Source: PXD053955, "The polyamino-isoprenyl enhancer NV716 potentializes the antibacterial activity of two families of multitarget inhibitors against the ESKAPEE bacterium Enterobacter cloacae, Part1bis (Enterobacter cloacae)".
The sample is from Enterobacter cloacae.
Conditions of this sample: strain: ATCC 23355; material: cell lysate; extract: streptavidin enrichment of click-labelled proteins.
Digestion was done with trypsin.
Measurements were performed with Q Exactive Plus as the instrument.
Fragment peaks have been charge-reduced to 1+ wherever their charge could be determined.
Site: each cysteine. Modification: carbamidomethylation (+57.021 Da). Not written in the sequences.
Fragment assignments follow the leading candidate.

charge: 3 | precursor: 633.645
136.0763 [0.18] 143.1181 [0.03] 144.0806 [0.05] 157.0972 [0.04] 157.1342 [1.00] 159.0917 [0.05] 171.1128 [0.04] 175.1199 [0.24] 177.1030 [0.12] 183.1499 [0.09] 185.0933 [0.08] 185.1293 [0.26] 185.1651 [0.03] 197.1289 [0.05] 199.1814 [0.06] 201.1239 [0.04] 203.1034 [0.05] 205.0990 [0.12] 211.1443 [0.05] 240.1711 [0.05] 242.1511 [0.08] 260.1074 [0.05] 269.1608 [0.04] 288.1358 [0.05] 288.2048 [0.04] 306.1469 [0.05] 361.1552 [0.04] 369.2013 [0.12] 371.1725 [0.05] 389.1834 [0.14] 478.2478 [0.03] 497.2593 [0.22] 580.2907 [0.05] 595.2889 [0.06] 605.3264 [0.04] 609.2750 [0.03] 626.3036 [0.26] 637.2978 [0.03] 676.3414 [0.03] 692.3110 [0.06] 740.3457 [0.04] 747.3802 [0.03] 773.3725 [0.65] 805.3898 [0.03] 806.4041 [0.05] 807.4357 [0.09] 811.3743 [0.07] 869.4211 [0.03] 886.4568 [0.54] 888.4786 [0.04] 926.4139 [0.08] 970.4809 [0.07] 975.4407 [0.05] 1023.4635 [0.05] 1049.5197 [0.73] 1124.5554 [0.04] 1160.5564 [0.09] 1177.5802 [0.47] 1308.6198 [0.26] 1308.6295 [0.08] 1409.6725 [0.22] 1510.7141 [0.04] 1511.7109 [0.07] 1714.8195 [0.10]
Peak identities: {"y1": 175.1199, "y3": 369.2013, "y4": 497.2593, "y5": 626.3036, "y6": 773.3725, "y7": 886.4568, "y8": 1049.5197, "y9": 1177.5802, "y10": 1308.6198, "y11": 1409.6725, "y12": 1510.7141, "y14": 1714.8195, "b2": 185.1293, "b3": 242.1511, "y5-17": 609.2750, "y9-17": 1160.5564, "y9-18^2": 580.2907, "a2": 157.1342, "int(IG-28)": 143.1181, "int(IG)": 171.1128, "int(GF-28)": 177.1030, "int(TT-18)": 185.0933, "int(TT)": 203.1034, "int(GF)": 205.0990, "int(MQ)": 260.1074, "int(GFT-18)": 288.1358, "int(GFT)": 306.1469, "int(TMQ)": 361.1552, "Y immonium": 136.0763, "y12 isotope": 1511.7109}
Shortlist:
- AIGFTTMQYLFEQGHR: near certain
Monoisotopic mass: 1897.9145 Da
Bond coverage: 13 of 15
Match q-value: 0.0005